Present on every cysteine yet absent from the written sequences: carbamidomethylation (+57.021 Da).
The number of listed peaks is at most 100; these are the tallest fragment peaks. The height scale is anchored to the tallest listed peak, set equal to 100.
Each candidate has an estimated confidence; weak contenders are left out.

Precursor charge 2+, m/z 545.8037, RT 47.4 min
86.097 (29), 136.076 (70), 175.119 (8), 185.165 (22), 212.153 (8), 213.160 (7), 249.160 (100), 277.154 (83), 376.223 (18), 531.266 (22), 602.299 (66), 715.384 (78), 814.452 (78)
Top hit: YLVIANAGNR (confidence 99%)
Share of listed intensity explained: 99% | Bond coverage: 5 of 9 | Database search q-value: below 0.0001 | Order not fixed by the main ion series: Y1-L2, N6-N9
Matched peaks: 86.097 = Imm-L/I; 136.076 = Imm-Y; 175.119 = y1; 185.165 = int. LV-28; 213.160 = int. LV; 249.160 = a2; 277.154 = b2; 376.223 = b3; 531.266 = y5; 602.299 = y6; 715.384 = y7; 814.452 = y8

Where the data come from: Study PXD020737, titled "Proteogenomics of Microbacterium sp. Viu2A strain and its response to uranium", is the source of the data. The sample analysed here came from Microbacterium sp. Recorded for this sample: strain: Viu2A. Digestion: trypsin. Instrument used: Q Exactive HF.